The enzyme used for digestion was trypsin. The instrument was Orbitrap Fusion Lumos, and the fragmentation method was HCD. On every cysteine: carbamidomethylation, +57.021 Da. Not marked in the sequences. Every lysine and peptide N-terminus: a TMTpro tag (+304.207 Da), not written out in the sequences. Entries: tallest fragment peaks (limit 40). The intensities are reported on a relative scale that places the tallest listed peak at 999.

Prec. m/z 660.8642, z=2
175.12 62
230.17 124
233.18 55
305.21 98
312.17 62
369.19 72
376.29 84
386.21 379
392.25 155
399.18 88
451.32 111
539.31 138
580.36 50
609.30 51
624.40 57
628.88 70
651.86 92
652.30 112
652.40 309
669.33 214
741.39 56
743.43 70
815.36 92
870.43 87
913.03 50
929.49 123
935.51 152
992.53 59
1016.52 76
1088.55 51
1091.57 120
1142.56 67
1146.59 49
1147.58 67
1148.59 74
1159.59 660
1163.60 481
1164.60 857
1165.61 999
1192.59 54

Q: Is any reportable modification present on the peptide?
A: None to report.

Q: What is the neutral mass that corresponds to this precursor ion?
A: Result 1319.714 Da; calc: (m/z − 1.00728) × 2.

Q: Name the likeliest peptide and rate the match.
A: SFLPGEGPGR
Conf.: 0.99

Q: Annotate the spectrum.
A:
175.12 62 y(1)
230.17 124 unassigned
233.18 55 unassigned
305.21 98 intact tag
312.17 62 y(3)-NH3
369.19 72 y(4)-NH3
376.29 84 unassigned
386.21 379 y(4)
392.25 155 b(1)
399.18 88 unassigned
451.32 111 unassigned
539.31 138 b(2)
580.36 50 unassigned
609.30 51 unassigned
624.40 57 a(3)
628.88 70 unassigned
651.86 92 precursor-H2O^2+
652.30 112 y(7)-NH3
652.40 309 b(3)
669.33 214 y(7)
741.39 56 unassigned
743.43 70 unassigned
815.36 92 unassigned
870.43 87 unassigned
913.03 50 unassigned
929.49 123 y(9)
935.51 152 b(6)
992.53 59 b(7)
1016.52 76 unassigned
1088.55 51 unassigned
1091.57 120 unassigned
1142.56 67 unassigned
1146.59 49 unassigned
1147.58 67 unassigned
1148.59 74 unassigned
1159.59 660 unassigned
1163.60 481 unassigned
1164.60 857 unassigned
1165.61 999 unassigned
1192.59 54 unassigned

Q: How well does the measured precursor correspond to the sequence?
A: That is an error of -1.5 ppm, since the calculated m/z is 660.8652.

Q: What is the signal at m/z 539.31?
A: What appears at m/z 539.31 is b(2), namely the first 2 residues (SF), charge 1+.